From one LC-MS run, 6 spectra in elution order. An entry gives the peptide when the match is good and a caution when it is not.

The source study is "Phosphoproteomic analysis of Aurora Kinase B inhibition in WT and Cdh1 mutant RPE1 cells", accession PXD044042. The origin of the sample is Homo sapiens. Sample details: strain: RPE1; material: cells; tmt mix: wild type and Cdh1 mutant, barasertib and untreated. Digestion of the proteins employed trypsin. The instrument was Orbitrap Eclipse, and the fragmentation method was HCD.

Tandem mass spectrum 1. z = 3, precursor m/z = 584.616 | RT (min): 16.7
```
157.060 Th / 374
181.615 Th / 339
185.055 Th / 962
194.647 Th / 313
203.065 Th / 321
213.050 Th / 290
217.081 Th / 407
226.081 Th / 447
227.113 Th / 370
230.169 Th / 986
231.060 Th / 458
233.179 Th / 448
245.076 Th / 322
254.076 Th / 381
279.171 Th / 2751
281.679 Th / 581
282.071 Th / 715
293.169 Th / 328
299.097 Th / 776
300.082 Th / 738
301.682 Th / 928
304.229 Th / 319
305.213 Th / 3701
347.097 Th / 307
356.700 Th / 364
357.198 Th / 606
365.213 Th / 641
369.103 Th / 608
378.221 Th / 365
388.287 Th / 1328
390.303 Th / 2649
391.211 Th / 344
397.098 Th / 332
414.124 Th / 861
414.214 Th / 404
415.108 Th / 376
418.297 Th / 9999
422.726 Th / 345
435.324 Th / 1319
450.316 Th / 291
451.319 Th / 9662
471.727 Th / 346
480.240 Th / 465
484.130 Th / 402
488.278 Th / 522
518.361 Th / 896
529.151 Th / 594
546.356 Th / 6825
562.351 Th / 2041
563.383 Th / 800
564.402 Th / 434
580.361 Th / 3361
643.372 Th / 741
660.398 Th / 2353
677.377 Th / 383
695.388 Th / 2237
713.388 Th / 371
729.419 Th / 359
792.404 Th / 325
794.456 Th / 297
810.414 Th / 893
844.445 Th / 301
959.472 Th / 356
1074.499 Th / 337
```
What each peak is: {"int. DD-CO": 203.065, "int. DE-CO": 217.081, "int. DD": 231.060, "int. DE": 245.076, "y2-H2O++": 281.679, "whole tag": 305.213, "a1": 390.303, "b1": 418.297, "y1": 451.319, "a2": 518.361, "b2": 546.356, "y2-H2O": 562.351, "y2": 580.361, "b3-NH3": 643.372, "b3": 660.398, "y3-H2O": 677.377, "y3": 695.388, "b4-H3PO4": 729.419, "y4-H2O": 792.404, "y4": 810.414, "b5-H3PO4": 844.445, "b6-H3PO4": 959.472, "b7-H3PO4": 1074.499}
Best match: [TMTpro]-LQNS[Phospho]DDDEK[TMTpro]
ID confidence: confident, 99%
Modified residues: a TMTpro tag on the N-terminus, phosphorylation on S4 and a TMTpro tag on K9
Elemental formula: C57[13C]14H117N14[15N]4O30P
Explained intensity: 67%
Cleavages seen: 7 of 8
Protein's organism: Homo sapiens
Neutral mass: 1750.826 Da

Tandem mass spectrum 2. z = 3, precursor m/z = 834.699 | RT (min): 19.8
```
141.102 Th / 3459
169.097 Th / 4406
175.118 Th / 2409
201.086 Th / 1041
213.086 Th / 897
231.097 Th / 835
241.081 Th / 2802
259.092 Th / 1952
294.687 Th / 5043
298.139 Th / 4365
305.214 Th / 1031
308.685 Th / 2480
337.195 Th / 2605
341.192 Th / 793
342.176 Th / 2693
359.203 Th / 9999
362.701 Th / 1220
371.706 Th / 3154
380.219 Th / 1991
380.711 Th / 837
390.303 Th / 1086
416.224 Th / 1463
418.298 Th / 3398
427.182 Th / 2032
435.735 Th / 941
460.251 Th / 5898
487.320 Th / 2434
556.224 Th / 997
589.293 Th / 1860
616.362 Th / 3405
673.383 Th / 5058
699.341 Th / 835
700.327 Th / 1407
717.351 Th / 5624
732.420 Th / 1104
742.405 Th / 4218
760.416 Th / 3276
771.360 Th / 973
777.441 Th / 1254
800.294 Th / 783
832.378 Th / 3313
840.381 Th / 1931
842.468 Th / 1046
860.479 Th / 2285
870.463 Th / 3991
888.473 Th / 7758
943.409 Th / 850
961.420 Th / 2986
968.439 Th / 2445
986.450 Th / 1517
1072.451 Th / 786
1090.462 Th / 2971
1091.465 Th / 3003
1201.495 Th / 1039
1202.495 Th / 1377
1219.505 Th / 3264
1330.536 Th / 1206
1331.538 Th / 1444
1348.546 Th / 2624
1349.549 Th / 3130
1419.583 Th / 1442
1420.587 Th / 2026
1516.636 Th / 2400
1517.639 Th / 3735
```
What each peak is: {"int. PA-CO": 141.102, "int. PA": 169.097, "y1": 175.118, "int. AE": 201.086, "int. ET-H2O": 213.086, "int. ET": 231.097, "int. EE-H2O": 241.081, "int. EE": 259.092, "int. PAE": 298.139, "whole tag": 305.214, "y3-H2O": 341.192, "y3-NH3": 342.176, "y3": 359.203, "a1": 390.303, "b1": 418.298, "int. PAEE": 427.182, "y4": 460.251, "b2-H3PO4": 487.320, "int. PAEEE": 556.224, "y5": 589.293, "b3-H3PO4": 616.362, "b4-H3PO4": 673.383, "y6-H2O": 699.341, "y6-NH3": 700.327, "y6": 717.351, "b5-H3PO4": 760.416, "b4": 771.360, "y7": 832.378, "b5-H2O": 840.381, "b6-H3PO4": 888.473, "y8-H2O": 943.409, "y8": 961.420, "b6-H2O": 968.439, "b6": 986.450, "y9-H2O": 1072.451, "y9": 1090.462, "y9 isotope": 1091.465, "y10-H2O": 1201.495, "y10-H2O isotope": 1202.495, "y10": 1219.505, "y11-H2O": 1330.536, "y11-H2O isotope": 1331.538, "y11": 1348.546, "y11 isotope": 1349.549, "y12": 1419.583, "y12 isotope": 1420.587, "y13": 1516.636, "y13 isotope": 1517.639}
Best match: [TMTpro]-LS[Phospho]EGSQPAEEEEDQETPSR
ID confidence: confident, 99%
Modified residues: a TMTpro tag on the N-terminus and phosphorylation on S2
Elemental formula: C92[13C]7H158N25[15N]2O46P
Explained intensity: 79%
Cleavages seen: 14 of 18
Protein's organism: Homo sapiens
Neutral mass: 2501.075 Da

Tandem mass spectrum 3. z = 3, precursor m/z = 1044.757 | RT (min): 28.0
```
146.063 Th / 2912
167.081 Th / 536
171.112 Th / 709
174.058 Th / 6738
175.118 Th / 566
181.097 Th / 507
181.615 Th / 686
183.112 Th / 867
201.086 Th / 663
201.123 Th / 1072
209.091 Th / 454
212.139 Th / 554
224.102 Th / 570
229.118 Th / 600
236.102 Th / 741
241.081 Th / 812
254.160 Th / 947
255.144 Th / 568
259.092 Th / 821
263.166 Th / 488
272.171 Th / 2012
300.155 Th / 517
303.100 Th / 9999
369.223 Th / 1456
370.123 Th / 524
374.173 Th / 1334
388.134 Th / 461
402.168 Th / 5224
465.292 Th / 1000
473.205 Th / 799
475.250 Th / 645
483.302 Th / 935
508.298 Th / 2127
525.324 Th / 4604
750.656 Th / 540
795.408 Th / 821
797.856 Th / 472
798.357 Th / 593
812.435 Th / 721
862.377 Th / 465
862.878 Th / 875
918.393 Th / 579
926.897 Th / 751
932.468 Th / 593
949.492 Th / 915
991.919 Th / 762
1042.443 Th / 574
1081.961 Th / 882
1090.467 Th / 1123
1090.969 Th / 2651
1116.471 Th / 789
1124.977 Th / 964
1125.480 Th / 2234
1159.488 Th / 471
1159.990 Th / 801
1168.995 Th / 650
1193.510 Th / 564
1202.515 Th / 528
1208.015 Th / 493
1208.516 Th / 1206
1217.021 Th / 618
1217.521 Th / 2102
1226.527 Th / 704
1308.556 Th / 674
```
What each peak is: {"a1": 146.063, "int. VA": 171.112, "b1": 174.058, "y1": 175.118, "int. AE": 201.086, "int. EV-CO": 201.123, "int. EV": 229.118, "int. EE-H2O": 241.081, "y2-H2O": 254.160, "y2-NH3": 255.144, "int. EE": 259.092, "y4++": 263.166, "y2": 272.171, "int. EVA": 300.155, "b2": 303.100, "int. EEE-H2O": 370.123, "a3": 374.173, "int. EEE": 388.134, "b3": 402.168, "b4": 473.205, "y8++": 475.250, "y4-NH3": 508.298, "y4": 525.324, "y7-NH3": 795.408, "y13++": 797.856, "y13++ isotope": 798.357, "y7": 812.435, "y14++": 862.377, "y14++ isotope": 862.878, "y15-NH3++": 918.393, "y15++": 926.897, "y8-NH3": 932.468, "y8": 949.492, "y18-NH3++": 1081.961, "y18++": 1090.467, "y18++ isotope": 1090.969, "y19-H3PO4++": 1124.977, "y19-H3PO4++ isotope": 1125.480, "y21-H3PO4++": 1217.021}
Best match: [Acetyl]-MEVAEPSS[Phospho]PTEEEEEEEEHSAEPRPR
ID confidence: fairly confident, 95%
Modified residues: acetylation on the N-terminus and phosphorylation on S8
Elemental formula: C124H191N34O57PS
Explained intensity: 76%
Cleavages seen: 13 of 25
Protein's organism: Homo sapiens
Neutral mass: 3131.249 Da

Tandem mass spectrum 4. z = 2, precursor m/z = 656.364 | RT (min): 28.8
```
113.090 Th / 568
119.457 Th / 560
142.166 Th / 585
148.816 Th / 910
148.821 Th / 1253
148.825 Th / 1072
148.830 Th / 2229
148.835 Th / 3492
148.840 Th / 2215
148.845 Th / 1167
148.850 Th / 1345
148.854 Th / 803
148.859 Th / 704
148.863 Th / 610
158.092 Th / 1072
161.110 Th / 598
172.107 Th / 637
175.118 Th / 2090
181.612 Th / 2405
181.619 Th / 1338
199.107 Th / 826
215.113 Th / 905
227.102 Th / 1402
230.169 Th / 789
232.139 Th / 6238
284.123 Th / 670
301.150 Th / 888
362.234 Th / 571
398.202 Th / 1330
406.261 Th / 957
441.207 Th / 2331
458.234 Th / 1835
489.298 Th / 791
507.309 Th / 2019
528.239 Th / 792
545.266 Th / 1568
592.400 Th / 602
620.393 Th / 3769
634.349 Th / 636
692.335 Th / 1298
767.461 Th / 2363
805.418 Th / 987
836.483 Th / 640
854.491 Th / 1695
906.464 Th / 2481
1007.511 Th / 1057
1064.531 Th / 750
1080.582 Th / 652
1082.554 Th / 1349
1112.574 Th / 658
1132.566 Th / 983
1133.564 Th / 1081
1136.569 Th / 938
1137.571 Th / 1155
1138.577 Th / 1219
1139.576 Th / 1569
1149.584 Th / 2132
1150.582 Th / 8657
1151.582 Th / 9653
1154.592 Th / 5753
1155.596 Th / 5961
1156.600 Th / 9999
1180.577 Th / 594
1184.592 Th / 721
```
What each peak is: {"y1-NH3": 158.092, "y1": 175.118, "y2-NH3": 215.113, "y2": 232.139, "int. PEG": 284.123, "b1": 406.261, "y4-NH3": 441.207, "y4": 458.234, "b2-H2O": 489.298, "b2": 507.309, "y5-NH3": 528.239, "y5": 545.266, "a3": 592.400, "b3": 620.393, "y6": 692.335, "b4": 767.461, "y7": 805.418, "b5-H2O": 836.483, "b5": 854.491, "y8": 906.464, "b7": 1080.582}
Best match: [TMTpro]-TTIFSPEGR
ID confidence: confident, 99%
Modified residues: a TMTpro tag on the N-terminus
Elemental formula: C52[13C]7H95N13[15N]2O18
Explained intensity: 30%
Cleavages seen: 7 of 8
Protein's organism: Homo sapiens
Neutral mass: 1310.713 Da

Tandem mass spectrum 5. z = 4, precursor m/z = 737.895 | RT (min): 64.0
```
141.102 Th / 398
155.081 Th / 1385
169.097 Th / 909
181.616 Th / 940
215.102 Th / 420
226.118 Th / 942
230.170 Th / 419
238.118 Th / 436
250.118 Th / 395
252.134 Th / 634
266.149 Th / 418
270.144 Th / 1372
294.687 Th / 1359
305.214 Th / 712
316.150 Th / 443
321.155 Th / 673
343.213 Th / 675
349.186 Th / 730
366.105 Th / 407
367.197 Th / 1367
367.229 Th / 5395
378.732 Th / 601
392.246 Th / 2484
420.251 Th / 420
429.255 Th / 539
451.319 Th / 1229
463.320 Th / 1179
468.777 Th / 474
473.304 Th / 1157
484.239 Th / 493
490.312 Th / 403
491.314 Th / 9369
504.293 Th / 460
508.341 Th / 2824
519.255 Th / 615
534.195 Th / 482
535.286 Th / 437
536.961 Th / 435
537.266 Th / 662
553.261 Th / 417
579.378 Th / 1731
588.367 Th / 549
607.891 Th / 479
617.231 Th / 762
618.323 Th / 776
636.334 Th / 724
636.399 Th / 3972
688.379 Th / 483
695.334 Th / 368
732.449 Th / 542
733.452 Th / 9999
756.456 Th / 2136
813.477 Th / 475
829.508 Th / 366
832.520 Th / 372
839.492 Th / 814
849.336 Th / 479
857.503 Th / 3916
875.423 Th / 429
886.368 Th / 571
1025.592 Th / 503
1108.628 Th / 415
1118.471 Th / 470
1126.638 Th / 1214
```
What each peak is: {"int. PA-CO": 141.102, "int. PG": 155.081, "int. PA": 169.097, "int. VD": 215.102, "int. PGA": 226.118, "int. PAT-H2O": 252.134, "int. PPA": 266.149, "int. PAT": 270.144, "whole tag": 305.214, "int. TVD": 316.150, "int. PTS[Phospho]": 366.105, "int. PPAT": 367.197, "y5++": 367.229, "b1": 392.246, "y1": 451.319, "a2": 463.320, "b2-H2O": 473.304, "int. PATVD": 484.239, "b2": 491.314, "y2": 508.341, "int. PTS[Phospho]PA": 534.195, "int. PPATPA": 535.286, "y3": 579.378, "b3": 588.367, "y4": 636.399, "y5": 733.452, "b5": 756.456, "a6": 829.508, "y6": 832.520, "b6-H2O": 839.492, "b6": 857.503, "b8": 1025.592, "b9-H2O": 1108.628, "b9": 1126.638}
Best match: [TMTpro]-SVPPATPATPTS[Phospho]PATVDAAVPGAGK[TMTpro]
ID confidence: leaning, 75%
Other candidates: [TMTpro]-SVPPATPATPT[Phospho]SPATVDAAVPGAGK[TMTpro] [doubtful, 10%]; [TMTpro]-SVPPATPATPTSPAT[Phospho]VDAAVPGAGK[TMTpro] [doubtful, 10%]
Protein's organism: Homo sapiens
Neutral mass: 2947.551 Da

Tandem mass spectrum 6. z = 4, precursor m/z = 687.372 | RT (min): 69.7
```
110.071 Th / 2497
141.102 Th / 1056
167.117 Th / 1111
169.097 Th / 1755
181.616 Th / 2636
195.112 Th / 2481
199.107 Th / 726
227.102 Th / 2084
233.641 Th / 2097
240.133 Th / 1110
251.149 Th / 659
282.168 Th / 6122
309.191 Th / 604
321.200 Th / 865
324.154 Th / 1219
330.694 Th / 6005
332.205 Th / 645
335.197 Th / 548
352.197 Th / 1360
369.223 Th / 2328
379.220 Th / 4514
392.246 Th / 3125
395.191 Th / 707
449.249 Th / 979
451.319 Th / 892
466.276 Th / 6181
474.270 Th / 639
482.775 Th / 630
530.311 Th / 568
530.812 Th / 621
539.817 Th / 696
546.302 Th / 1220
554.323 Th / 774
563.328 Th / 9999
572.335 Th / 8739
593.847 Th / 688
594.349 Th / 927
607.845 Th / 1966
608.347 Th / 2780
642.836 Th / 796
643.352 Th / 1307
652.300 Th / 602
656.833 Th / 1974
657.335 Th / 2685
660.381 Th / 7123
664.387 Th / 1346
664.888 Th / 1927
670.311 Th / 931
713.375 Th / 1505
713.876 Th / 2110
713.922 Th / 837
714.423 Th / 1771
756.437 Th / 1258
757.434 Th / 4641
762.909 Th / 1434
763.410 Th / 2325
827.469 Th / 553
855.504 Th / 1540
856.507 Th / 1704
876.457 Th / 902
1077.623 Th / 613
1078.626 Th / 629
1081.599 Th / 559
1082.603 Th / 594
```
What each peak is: {"Imm-H": 110.071, "int. PA-CO": 141.102, "int. PP-CO": 167.117, "int. PA": 169.097, "int. PP": 195.112, "int. PT": 199.107, "int. PE": 227.102, "y4++": 233.641, "int. PAA": 240.133, "int. LH": 251.149, "y5++": 282.168, "int. PEP": 324.154, "y6++": 330.694, "y3-NH3": 352.197, "y3": 369.223, "y7++": 379.220, "b1": 392.246, "int. PEPA": 395.191, "y4-NH3": 449.249, "y4": 466.276, "y5-NH3": 546.302, "y5": 563.328, "b3-H3PO4": 572.335, "b9-H3PO4++": 607.845, "b9-H3PO4++ isotope": 608.347, "y6-NH3": 643.352, "b3-H2O": 652.300, "b9++": 656.833, "b9++ isotope": 657.335, "y6": 660.381, "b10-H3PO4++": 664.387, "b10-H3PO4++ isotope": 664.888, "b3": 670.311, "b10++": 713.375, "b10++ isotope": 713.876, "b11-H3PO4++": 713.922, "y7": 757.434, "b11++": 762.909, "b11++ isotope": 763.410, "b8-H3PO4": 1077.623, "b8-H3PO4 isotope": 1078.626}
Best match: [TMTpro]-SPT[Phospho]PPPTLHLVPEPAAPPPPPPR
ID confidence: fairly confident, 85%
Other candidates: [TMTpro]-S[Phospho]PTPPPTLHLVPEPAAPPPPPPR [doubtful, 15%]
Modified residues: a TMTpro tag on the N-terminus and phosphorylation on T3
Elemental formula: C119[13C]7H198N29[15N]2O35P
Explained intensity: 83%
Cleavages seen: 10 of 22
Protein's organism: Homo sapiens
Neutral mass: 2745.459 Da